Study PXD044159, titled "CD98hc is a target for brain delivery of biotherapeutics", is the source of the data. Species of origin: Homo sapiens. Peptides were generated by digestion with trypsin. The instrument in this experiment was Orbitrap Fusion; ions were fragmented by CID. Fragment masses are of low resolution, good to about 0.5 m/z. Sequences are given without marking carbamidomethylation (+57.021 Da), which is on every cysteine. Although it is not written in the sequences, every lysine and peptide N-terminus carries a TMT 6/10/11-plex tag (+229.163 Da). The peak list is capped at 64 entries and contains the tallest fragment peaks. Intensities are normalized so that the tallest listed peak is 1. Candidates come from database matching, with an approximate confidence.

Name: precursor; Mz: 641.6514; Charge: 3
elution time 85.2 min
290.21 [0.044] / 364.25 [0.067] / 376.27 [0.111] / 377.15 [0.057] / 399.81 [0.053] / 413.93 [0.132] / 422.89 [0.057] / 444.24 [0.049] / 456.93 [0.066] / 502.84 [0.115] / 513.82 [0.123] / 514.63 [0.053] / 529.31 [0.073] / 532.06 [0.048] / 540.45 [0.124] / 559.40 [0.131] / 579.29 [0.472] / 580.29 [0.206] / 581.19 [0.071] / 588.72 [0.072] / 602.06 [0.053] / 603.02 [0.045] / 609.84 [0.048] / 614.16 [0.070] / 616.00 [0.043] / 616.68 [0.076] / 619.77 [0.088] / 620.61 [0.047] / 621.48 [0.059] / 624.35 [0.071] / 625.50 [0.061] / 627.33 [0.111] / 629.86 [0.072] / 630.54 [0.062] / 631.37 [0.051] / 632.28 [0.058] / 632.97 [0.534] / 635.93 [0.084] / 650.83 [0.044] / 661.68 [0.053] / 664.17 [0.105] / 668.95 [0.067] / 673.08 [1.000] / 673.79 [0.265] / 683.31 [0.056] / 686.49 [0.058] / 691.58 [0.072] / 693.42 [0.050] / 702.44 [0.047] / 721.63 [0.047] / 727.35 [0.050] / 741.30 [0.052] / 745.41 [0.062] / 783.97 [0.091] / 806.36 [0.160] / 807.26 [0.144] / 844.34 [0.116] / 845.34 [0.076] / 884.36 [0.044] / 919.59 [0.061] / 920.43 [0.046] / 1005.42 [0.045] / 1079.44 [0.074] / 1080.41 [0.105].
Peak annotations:
- b7++, 502.84
- y9++, 540.45
- b8++, 559.40
- y5, 579.29
- y5 isotope, 580.29
- y11++, 632.97
- parent-H2O+++, 635.93
- b10-H2O++ or b10-NH3++, 664.17
- b10++, 673.08
- b5-H2O, 727.35
- b5, 745.41
- y7, 806.36
- b6, 844.34
- b6 isotope, 845.34
- y8, 919.59
- y8 isotope, 920.43
- y9, 1079.44
Proposed peptide: CGPNSVCINLPGSYR (confidence 90%)
Mods: only the fixed ones | Chemical formula: C78[13C]4H132N23[15N]O25S2 | Precursor mass error: -0.9 ppm | Share of listed intensity explained: 51% | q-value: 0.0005 | Source protein: Nidogen-2 (NID2, Q14112) | Protein positions: 812-826 | Organism: Homo sapiens | Measured neutral mass: 1921.932 Da | Residues whose order the peaks leave open: C1-N4, N9-L10, P11-R15